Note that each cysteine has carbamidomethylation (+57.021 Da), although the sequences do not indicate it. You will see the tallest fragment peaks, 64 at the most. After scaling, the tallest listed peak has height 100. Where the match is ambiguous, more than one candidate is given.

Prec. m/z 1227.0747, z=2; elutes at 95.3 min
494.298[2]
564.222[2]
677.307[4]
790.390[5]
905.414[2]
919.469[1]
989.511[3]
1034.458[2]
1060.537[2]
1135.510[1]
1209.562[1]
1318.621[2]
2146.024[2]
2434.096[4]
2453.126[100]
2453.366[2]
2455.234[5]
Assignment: FCQGALLDETEEAANFYSIFK - very strong
Precursor mass error: +3.7 ppm
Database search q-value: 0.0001
Residues the ladder does not order: F1-C2, Q3-A5, A14-Y17, S18-K21
Matched peaks: y4 = 494.298 | y8 = 989.511 | y9 = 1060.537 | y11 = 1318.621 | y19 = 2146.024 | b5 = 564.222 | b6 = 677.307 | b7 = 790.390 | b8 = 905.414 | b9 = 1034.458 | b10 = 1135.510 | p = 2453.126

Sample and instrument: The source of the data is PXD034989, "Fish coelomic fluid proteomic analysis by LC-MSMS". Proteins were digested with trypsin. The spectra were recorded on timsTOF Pro.